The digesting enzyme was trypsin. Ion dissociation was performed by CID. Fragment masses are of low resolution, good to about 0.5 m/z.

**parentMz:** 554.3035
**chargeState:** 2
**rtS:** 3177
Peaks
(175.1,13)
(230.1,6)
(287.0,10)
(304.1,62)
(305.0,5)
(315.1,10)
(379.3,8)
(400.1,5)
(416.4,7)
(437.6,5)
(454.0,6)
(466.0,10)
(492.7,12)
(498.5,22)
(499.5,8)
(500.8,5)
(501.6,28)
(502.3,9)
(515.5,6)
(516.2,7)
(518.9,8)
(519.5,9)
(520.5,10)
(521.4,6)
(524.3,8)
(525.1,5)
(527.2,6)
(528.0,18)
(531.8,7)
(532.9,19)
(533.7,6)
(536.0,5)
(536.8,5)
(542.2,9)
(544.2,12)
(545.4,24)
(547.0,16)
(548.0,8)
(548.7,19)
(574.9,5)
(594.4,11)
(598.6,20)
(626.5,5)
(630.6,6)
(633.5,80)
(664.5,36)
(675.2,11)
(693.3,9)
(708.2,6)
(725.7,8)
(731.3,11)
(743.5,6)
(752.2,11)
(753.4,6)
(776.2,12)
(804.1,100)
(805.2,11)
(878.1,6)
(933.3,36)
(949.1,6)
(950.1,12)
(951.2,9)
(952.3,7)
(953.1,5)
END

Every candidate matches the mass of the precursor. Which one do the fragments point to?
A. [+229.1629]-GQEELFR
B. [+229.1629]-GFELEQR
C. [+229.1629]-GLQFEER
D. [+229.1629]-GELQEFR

(C)

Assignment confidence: probable
Matched peaks:
mz,ion
175.1,y1
304.1,y2
708.2,y5
287.0,b1
400.1,b2
528.0,b3
675.2,b4
804.1,b5
933.3,b6
545.4,precursor-H2O^2
805.2,b5 isotope